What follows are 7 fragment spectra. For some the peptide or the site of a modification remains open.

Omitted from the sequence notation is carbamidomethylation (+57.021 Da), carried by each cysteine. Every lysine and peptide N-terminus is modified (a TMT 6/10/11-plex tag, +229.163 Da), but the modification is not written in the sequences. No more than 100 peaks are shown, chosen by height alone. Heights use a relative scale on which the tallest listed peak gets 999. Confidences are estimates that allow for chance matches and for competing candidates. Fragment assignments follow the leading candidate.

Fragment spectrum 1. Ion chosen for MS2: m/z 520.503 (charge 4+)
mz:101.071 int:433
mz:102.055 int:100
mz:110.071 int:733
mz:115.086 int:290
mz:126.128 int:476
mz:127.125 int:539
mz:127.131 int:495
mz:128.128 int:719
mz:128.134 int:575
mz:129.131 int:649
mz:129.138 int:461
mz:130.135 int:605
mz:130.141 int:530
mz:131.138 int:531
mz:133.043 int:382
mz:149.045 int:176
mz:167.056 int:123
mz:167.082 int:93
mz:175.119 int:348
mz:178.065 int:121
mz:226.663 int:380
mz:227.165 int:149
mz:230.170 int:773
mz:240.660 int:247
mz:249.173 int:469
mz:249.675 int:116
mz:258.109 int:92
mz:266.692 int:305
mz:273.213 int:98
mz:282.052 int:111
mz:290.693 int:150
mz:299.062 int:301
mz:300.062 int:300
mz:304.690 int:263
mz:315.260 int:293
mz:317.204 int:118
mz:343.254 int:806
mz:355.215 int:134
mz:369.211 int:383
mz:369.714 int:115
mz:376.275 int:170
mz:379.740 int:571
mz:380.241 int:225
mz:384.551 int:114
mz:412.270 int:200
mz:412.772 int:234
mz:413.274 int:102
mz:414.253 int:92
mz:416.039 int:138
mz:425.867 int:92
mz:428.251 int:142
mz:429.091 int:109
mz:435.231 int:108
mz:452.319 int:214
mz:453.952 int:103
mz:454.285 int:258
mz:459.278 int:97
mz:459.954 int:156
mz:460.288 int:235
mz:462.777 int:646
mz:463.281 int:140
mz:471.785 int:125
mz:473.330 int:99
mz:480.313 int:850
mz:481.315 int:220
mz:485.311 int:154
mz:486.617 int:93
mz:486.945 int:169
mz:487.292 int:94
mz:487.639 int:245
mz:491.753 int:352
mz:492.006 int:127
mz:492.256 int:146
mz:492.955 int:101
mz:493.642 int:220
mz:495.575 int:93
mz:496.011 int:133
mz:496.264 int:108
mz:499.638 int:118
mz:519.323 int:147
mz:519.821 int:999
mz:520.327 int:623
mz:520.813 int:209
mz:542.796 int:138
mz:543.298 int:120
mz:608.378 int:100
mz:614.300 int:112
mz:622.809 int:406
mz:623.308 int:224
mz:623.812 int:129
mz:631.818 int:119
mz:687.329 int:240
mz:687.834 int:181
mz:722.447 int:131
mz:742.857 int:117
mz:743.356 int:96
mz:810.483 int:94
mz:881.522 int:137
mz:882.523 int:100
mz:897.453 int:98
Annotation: 175.119 (y1) | 266.692 (y2^2) | 379.740 (y4^2) | 343.254 (b1) | 480.313 (b2) | 240.660 (b2^2) | 608.378 (b3) | 304.690 (b3^2) | 369.211 (b4^2) | 897.453 (b5) | 414.253 (y5-98^2) | 462.777 (y6-98^2) | 542.796 (y7-98^2) | 622.809 (y8-98^2) | 687.329 (y9-98^2) | 315.260 (a1) | 452.319 (a2) | 496.011 (precursor-98^4) | 101.071 (immonium Q) | 102.055 (immonium E) | 110.071 (immonium H) | 133.043 (immonium C(cam)) | 230.170 (whole tag) | 126.128 (reporter ion) | 127.125 (reporter ion) | 127.131 (reporter ion) | 128.128 (reporter ion) | 128.134 (reporter ion) | 129.131 (reporter ion) | 129.138 (reporter ion) | 130.135 (reporter ion) | 130.141 (reporter ion) | 131.138 (reporter ion) | 369.714 (b4^2 M+1) | 380.241 (y4^2 M+1) | 463.281 (y6-98^2 M+1) | 481.315 (b2 M+1) | 496.264 (precursor-98^4 M+1) | 543.298 (y7-98^2 M+1) | 623.308 (y8-98^2 M+1) | 623.812 (y8-98^2 M+2) | 687.834 (y9-98^2 M+1)
ID: LHQECCPS(+79.97)PEKR - 99%
Mods: phosphorylation on S8
Formula: C78[13C]8H142N23[15N]2O28PS2
Theoretical neutral mass: 2077.9844 Da

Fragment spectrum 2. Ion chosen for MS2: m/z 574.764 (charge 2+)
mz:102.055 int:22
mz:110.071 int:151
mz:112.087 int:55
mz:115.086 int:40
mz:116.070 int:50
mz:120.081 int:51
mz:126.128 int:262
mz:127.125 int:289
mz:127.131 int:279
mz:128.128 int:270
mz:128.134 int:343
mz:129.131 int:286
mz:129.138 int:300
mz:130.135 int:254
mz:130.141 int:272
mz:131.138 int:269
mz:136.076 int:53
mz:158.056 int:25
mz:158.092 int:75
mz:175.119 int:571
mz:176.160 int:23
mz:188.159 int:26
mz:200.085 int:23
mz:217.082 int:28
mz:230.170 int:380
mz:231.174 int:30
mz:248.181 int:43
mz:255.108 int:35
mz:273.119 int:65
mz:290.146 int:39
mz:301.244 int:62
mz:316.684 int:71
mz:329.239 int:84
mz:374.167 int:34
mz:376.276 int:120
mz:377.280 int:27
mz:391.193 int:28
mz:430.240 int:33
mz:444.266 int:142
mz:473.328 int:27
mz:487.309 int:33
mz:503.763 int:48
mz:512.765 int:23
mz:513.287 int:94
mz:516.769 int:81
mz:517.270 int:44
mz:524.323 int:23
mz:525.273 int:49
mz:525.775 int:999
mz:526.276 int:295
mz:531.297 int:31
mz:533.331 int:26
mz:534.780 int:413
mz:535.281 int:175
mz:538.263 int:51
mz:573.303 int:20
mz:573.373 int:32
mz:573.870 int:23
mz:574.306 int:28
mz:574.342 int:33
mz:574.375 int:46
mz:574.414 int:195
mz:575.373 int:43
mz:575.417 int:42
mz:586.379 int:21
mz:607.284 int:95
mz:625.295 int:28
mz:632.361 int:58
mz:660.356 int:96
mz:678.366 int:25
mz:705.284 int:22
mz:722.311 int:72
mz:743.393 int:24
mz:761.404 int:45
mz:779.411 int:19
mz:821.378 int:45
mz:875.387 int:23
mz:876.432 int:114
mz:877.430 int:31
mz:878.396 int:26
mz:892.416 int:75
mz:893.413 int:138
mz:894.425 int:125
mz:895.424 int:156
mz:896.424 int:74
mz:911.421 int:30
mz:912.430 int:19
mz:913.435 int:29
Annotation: 175.119 (y1) | 290.146 (y2) | 391.193 (y3) | 538.263 (y4) | 329.239 (b1) | 444.266 (b2) | 158.092 (y1-17) | 273.119 (y2-17) | 374.167 (y3-17) | 607.284 (y5-98) | 722.311 (y6-98) | 513.287 (b3-98) | 660.356 (b4-98) | 761.404 (b5-98) | 876.432 (b6-98) | 301.244 (a1) | 525.775 (precursor-98^2) | 217.082 (int. TD) | 112.087 (immonium R-17) | 120.081 (immonium F) | 230.170 (whole tag) | 126.128 (reporter ion) | 127.125 (reporter ion) | 127.131 (reporter ion) | 128.128 (reporter ion) | 128.134 (reporter ion) | 129.131 (reporter ion) | 129.138 (reporter ion) | 130.135 (reporter ion) | 130.141 (reporter ion) | 131.138 (reporter ion) | 231.174 (whole tag M+1) | 526.276 (precursor-98^2 M+1) | 877.430 (b6-98 M+1)
ID: VDS(+79.97)FTDR - 99%
Mods: phosphorylation on S3
Formula: C43[13C]4H75N11[15N]O19P
Theoretical neutral mass: 1147.5114 Da

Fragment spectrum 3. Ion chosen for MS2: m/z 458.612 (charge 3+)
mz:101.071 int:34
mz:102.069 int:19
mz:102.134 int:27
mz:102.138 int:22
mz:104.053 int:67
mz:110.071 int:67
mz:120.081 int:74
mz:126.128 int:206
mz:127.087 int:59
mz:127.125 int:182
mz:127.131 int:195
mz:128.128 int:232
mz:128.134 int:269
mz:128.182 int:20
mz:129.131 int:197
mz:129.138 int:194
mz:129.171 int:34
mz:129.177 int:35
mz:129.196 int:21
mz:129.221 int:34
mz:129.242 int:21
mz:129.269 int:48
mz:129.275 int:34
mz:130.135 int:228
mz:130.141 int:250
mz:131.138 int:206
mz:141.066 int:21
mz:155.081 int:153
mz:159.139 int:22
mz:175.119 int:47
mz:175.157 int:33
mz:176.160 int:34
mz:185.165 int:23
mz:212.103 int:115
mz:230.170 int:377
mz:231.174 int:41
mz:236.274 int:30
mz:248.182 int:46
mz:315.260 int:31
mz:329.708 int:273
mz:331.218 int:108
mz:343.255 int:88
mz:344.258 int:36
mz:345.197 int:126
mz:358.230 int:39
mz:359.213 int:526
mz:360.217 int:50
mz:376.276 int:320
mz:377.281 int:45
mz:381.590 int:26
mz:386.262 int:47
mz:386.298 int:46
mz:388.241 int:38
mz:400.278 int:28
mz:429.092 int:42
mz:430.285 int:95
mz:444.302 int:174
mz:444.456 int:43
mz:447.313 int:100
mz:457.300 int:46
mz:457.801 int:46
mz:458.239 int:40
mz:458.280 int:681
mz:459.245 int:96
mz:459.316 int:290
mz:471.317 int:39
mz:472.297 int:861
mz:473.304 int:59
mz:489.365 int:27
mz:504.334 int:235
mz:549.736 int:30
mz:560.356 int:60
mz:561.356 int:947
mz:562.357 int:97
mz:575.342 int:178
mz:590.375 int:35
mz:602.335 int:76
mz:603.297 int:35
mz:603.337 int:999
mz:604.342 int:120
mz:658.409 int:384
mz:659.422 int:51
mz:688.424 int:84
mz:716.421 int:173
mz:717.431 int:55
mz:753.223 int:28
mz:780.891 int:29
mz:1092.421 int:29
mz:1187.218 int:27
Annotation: 376.276 (y1) | 447.313 (y2) | 504.334 (y3) | 561.356 (y4) | 658.409 (y5) | 329.708 (y5^2) | 359.213 (b1) | 472.297 (b2) | 603.337 (b3) | 716.421 (b4) | 430.285 (y2-17) | 331.218 (a1) | 444.302 (a2) | 575.342 (a3) | 688.424 (a4) | 127.087 (int. PG-28) | 155.081 (int. PG) | 212.103 (int. PGG) | 104.053 (immonium M) | 230.170 (whole tag) | 126.128 (reporter ion) | 127.125 (reporter ion) | 127.131 (reporter ion) | 128.128 (reporter ion) | 128.134 (reporter ion) | 129.131 (reporter ion) | 129.138 (reporter ion) | 130.135 (reporter ion) | 130.141 (reporter ion) | 131.138 (reporter ion) | 231.174 (whole tag M+1) | 360.217 (b1 M+1) | 377.281 (y1 M+1) | 473.304 (b2 M+1) | 562.357 (y4 M+1) | 604.342 (b3 M+1) | 717.431 (b4 M+1)
ID: ELMIPGGAK - 99%
Mods: only the fixed ones
Formula: C56[13C]8H110N12[15N]2O16S
Theoretical neutral mass: 1372.8154 Da

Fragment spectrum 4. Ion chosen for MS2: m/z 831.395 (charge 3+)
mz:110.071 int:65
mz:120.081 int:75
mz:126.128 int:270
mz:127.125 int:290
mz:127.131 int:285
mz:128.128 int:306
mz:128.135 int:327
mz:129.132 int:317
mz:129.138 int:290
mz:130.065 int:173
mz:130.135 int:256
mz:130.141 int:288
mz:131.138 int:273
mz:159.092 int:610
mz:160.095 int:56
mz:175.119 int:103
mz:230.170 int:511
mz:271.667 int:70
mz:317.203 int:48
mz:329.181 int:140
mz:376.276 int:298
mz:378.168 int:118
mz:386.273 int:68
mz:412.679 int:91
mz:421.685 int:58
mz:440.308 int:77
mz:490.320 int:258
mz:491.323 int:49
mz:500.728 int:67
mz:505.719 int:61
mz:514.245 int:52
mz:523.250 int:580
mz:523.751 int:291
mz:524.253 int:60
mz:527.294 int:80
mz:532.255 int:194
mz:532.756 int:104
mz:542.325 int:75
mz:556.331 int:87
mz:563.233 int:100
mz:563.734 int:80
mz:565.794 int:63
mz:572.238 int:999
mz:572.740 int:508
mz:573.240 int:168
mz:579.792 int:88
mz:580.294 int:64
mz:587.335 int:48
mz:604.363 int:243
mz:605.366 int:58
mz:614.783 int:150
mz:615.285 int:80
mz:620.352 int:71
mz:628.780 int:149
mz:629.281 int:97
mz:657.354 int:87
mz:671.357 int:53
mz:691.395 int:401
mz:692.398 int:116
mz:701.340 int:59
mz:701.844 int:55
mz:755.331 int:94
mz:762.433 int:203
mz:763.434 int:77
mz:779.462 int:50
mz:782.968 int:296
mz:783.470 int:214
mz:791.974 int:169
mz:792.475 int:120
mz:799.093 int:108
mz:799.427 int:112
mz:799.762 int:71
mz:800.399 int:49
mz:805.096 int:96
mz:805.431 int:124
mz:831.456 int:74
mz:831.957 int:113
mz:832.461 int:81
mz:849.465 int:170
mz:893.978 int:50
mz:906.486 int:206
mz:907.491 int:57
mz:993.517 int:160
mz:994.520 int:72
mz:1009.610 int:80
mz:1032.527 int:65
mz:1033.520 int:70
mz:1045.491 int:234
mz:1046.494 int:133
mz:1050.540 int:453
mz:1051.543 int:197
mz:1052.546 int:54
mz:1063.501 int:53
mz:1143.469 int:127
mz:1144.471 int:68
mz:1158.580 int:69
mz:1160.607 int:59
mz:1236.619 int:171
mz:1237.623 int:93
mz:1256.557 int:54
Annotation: 376.276 (y1) | 490.320 (y2) | 604.363 (y3) | 691.395 (y4) | 762.433 (y5) | 849.465 (y6) | 906.486 (y7) | 993.517 (y8) | 1050.540 (y9) | 1236.619 (y10) | 386.273 (b1) | 755.331 (b4) | 378.168 (b4^2) | 421.685 (b5^2) | 1143.469 (b7) | 572.238 (b7^2) | 1256.557 (b8) | 628.780 (b8^2) | 587.335 (y3-17) | 1032.527 (y9-18) | 1033.520 (y9-17) | 542.325 (b3-98) | 271.667 (b3-98^2) | 657.354 (b4-98) | 329.181 (b4-98^2) | 412.679 (b5-18^2) | 505.719 (b6-18^2) | 1045.491 (b7-98) | 523.250 (b7-98^2) | 563.233 (b7-18^2) | 1158.580 (b8-98) | 579.792 (b8-98^2) | 701.340 (b10-98^2) | 159.092 (immonium W) | 230.170 (whole tag) | 126.128 (reporter ion) | 127.125 (reporter ion) | 127.131 (reporter ion) | 128.128 (reporter ion) | 128.135 (reporter ion) | 129.132 (reporter ion) | 129.138 (reporter ion) | 130.135 (reporter ion) | 130.141 (reporter ion) | 131.138 (reporter ion) | 160.095 (immonium W M+1) | 491.323 (y2 M+1) | 523.751 (b7-98^2 M+1) | 524.253 (b7-98^2 M+2) | 563.734 (b7-18^2 M+1) | 572.740 (b7^2 M+1) | 573.240 (b7^2 M+2) | 580.294 (b8-98^2 M+1) | 605.366 (y3 M+1) | 629.281 (b8^2 M+1) | 692.398 (y4 M+1) | 701.844 (b10-98^2 M+1) | 763.434 (y5 M+1) | 907.491 (y7 M+1) | 994.520 (y8 M+1) | 1046.494 (b7-98 M+1) | 1051.543 (y9 M+1) | 1052.546 (y9 M+2) | 1144.471 (b7 M+1) | 1237.623 (y10 M+1)
ID: RS(+79.97)SDSWDIWGSGSASNNK - 50%; or RSS(+79.97)DSWDIWGSGSASNNK - 50%

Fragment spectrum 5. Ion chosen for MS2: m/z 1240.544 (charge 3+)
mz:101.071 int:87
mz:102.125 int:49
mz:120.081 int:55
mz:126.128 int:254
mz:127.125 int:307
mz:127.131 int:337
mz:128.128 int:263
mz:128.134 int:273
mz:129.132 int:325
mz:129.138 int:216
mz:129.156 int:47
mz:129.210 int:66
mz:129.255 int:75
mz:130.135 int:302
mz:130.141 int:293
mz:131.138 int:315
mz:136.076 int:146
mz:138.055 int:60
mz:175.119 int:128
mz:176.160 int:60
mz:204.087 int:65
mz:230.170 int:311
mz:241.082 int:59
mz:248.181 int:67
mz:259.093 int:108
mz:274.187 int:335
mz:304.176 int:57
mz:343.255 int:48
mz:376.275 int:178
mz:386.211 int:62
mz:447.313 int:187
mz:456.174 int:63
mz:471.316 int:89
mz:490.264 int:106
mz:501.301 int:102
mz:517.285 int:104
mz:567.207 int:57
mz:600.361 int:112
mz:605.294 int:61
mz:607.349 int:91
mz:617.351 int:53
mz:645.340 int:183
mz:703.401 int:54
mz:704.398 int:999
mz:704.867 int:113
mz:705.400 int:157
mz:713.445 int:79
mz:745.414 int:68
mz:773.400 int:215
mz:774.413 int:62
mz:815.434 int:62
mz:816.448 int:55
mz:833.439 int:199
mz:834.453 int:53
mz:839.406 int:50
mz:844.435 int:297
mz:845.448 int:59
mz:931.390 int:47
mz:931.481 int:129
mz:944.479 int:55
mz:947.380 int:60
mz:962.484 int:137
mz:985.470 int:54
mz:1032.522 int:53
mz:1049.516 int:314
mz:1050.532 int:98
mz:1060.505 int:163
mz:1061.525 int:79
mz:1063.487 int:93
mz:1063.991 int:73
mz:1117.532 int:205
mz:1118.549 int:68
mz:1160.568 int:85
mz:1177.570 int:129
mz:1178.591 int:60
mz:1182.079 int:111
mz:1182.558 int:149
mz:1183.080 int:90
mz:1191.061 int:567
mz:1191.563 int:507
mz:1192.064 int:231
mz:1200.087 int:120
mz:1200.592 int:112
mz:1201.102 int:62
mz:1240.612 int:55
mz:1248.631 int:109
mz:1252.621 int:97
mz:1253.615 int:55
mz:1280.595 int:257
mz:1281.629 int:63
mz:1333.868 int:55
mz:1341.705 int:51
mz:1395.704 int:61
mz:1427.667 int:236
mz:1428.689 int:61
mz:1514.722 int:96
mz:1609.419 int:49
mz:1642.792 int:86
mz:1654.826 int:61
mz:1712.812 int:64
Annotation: 376.275 (y1) | 447.313 (y2) | 607.349 (y3) | 304.176 (y3^2) | 704.398 (y4) | 833.439 (y5) | 962.484 (y6) | 1049.516 (y7) | 1177.570 (y8) | 1248.631 (y9) | 517.285 (b3) | 645.340 (b4) | 773.400 (b5) | 844.435 (b6) | 931.481 (b7) | 1060.505 (b8) | 1117.532 (b9) | 1280.595 (b10) | 1427.667 (b11) | 1514.722 (b12) | 815.434 (y5-18) | 944.479 (y6-18) | 617.351 (a4) | 816.448 (a6) | 1032.522 (a8) | 241.082 (int. EE-18) | 259.093 (int. EE) | 101.071 (immonium Q) | 120.081 (immonium F) | 136.076 (immonium Y) | 230.170 (whole tag) | 126.128 (reporter ion) | 127.125 (reporter ion) | 127.131 (reporter ion) | 128.128 (reporter ion) | 128.134 (reporter ion) | 129.132 (reporter ion) | 129.138 (reporter ion) | 130.135 (reporter ion) | 130.141 (reporter ion) | 131.138 (reporter ion) | 705.400 (y4 M+1)
ID: EGTQQASEGYFSQS(+79.97)QEEEFAQSEEPCAK - 75%; or EGTQQASEGYFS(+79.97)QSQEEEFAQSEEPCAK - 20%

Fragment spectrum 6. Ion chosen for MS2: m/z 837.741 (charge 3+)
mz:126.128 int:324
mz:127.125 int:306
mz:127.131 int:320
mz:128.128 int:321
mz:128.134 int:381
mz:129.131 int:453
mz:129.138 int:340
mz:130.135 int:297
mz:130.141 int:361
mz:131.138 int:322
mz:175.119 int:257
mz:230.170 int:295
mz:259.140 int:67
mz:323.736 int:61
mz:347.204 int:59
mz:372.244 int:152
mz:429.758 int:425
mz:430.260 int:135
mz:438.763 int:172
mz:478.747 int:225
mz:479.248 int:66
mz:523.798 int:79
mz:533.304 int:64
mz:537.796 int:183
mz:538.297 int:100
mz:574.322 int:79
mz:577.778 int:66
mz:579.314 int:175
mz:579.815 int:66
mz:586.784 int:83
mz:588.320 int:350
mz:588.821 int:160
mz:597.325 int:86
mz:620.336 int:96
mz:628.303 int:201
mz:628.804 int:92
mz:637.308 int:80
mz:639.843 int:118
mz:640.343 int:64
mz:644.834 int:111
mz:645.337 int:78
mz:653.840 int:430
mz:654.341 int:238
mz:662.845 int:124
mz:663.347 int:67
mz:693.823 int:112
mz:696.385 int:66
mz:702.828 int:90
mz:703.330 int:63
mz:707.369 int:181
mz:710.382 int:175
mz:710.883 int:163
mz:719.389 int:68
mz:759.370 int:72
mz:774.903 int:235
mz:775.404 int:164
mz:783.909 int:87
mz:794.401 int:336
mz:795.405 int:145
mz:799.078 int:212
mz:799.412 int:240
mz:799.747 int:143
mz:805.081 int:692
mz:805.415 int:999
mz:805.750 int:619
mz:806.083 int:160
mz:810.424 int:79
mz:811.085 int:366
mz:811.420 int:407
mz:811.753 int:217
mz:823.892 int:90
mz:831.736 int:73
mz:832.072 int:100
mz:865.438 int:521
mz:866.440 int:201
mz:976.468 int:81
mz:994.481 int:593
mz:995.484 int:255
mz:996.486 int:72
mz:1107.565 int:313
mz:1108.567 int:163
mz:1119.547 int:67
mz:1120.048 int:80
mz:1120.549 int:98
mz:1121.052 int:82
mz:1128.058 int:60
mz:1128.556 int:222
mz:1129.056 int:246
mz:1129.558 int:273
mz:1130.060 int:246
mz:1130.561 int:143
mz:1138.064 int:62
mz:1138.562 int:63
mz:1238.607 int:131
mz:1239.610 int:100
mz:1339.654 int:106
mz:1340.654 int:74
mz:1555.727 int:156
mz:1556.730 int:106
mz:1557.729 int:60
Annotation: 175.119 (y1) | 347.204 (y3) | 533.304 (y5) | 620.336 (y6) | 707.369 (y7) | 794.401 (y8) | 865.438 (y9) | 994.481 (y10) | 1107.565 (y11) | 1238.607 (y12) | 1339.654 (y13) | 1555.727 (y15) | 478.747 (b4^2) | 586.784 (b6^2) | 637.308 (b7^2) | 702.828 (b8^2) | 759.370 (b9^2) | 823.892 (b10^2) | 259.140 (y2-17) | 976.468 (y10-18) | 372.244 (b3-98^2) | 429.758 (b4-98^2) | 537.796 (b6-98^2) | 577.778 (b6-18^2) | 588.320 (b7-98^2) | 628.303 (b7-18^2) | 653.840 (b8-98^2) | 693.823 (b8-18^2) | 710.382 (b9-98^2) | 774.903 (b10-98^2) | 810.424 (b11-98^2) | 805.081 (precursor-98^3) | 831.736 (precursor-18^3) | 230.170 (whole tag) | 126.128 (reporter ion) | 127.125 (reporter ion) | 127.131 (reporter ion) | 128.128 (reporter ion) | 128.134 (reporter ion) | 129.131 (reporter ion) | 129.138 (reporter ion) | 130.135 (reporter ion) | 130.141 (reporter ion) | 131.138 (reporter ion) | 430.260 (b4-98^2 M+1) | 479.248 (b4^2 M+1) | 538.297 (b6-98^2 M+1) | 588.821 (b7-98^2 M+1) | 628.804 (b7-18^2 M+1) | 654.341 (b8-98^2 M+1) | 703.330 (b8^2 M+1) | 710.883 (b9-98^2 M+1) | 775.404 (b10-98^2 M+1) | 795.405 (y8 M+1) | 805.415 (precursor-98^3 M+1) | 805.750 (precursor-98^3 M+2) | 806.083 (precursor-98^3 M+3) | 832.072 (precursor-18^3 M+1) | 866.440 (y9 M+1) | 995.484 (y10 M+1) | 996.486 (y10 M+2) | 1108.567 (y11 M+1) | 1239.610 (y12 M+1) | 1340.654 (y13 M+1) | 1556.730 (y15 M+1) | 1557.729 (y15 M+2)
ID: S(+79.97)KSDSETMIEASSSSVATR - 50%; or SKS(+79.97)DSETMIEASSSSVATR - 45%

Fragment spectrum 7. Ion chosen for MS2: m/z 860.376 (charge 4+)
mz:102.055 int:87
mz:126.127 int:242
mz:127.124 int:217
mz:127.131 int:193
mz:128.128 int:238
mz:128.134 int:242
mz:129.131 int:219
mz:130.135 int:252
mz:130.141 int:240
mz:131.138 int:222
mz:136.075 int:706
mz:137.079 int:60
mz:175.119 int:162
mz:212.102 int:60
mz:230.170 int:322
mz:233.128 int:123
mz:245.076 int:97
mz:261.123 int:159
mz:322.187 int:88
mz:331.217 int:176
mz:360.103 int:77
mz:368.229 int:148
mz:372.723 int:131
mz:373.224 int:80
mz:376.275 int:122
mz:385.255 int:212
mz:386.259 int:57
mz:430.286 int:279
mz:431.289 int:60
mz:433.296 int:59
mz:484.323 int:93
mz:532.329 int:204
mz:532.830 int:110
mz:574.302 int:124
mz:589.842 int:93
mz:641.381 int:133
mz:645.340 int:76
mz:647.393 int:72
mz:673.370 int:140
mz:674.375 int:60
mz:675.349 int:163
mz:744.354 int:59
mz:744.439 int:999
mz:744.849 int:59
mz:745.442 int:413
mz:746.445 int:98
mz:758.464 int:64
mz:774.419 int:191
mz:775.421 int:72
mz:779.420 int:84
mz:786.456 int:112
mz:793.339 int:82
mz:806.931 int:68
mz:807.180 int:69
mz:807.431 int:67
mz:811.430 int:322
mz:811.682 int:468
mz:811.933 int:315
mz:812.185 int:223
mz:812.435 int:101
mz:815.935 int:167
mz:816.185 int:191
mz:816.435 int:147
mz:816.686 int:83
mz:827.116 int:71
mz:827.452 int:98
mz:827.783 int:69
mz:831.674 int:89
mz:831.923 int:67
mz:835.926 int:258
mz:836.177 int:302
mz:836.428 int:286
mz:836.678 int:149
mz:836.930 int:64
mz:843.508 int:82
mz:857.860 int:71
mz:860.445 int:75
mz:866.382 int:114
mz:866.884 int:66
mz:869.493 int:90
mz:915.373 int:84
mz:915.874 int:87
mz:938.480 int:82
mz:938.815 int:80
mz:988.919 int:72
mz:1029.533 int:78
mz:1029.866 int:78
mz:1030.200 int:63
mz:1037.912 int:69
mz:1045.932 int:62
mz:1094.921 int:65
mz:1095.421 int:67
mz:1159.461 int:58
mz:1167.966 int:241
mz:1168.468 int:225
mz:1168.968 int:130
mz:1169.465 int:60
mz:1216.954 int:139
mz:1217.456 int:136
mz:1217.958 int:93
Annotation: 175.119 (y1) | 385.255 (y3) | 484.323 (y4) | 647.393 (y5) | 744.439 (y6) | 372.723 (y6^2) | 843.508 (y7) | 331.217 (b1) | 574.302 (b3) | 645.340 (b4) | 793.339 (b13^2) | 857.860 (b14^2) | 915.373 (b15^2) | 1094.921 (b18^2) | 1216.954 (b20^2) | 368.229 (y3-17) | 744.354 (b13-98^2) | 866.382 (b15-98^2) | 1045.932 (b18-98^2) | 1167.966 (b20-98^2) | 233.128 (int. PY-28) | 245.076 (int. ED) | 261.123 (int. PY) | 360.103 (int. DED) | 102.055 (immonium E) | 136.075 (immonium Y) | 230.170 (whole tag) | 126.127 (reporter ion) | 127.124 (reporter ion) | 127.131 (reporter ion) | 128.128 (reporter ion) | 128.134 (reporter ion) | 129.131 (reporter ion) | 130.135 (reporter ion) | 130.141 (reporter ion) | 131.138 (reporter ion) | 137.079 (immonium Y M+1) | 373.224 (y6^2 M+1) | 386.259 (y3 M+1) | 745.442 (y6 M+1) | 746.445 (y6 M+2) | 866.884 (b15-98^2 M+1) | 915.874 (b15^2 M+1) | 1095.421 (b18^2 M+1) | 1168.468 (b20-98^2 M+1) | 1168.968 (b20-98^2 M+2) | 1169.465 (b20-98^2 M+3) | 1217.456 (b20^2 M+1) | 1217.958 (b20^2 M+2)
ID: TNEAT(+79.97)AGGSRSEDEDEDDEDYVPYVPLR - 40%; or TNEATAGGS(+79.97)RSEDEDEDDEDYVPYVPLR - 30%; or TNEATAGGSRS(+79.97)EDEDEDDEDYVPYVPLR - 25%

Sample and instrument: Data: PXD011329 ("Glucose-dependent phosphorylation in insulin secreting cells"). Source organism: Rattus norvegicus. Proteolytic enzyme: trypsin. The data come from LTQ Orbitrap Elite.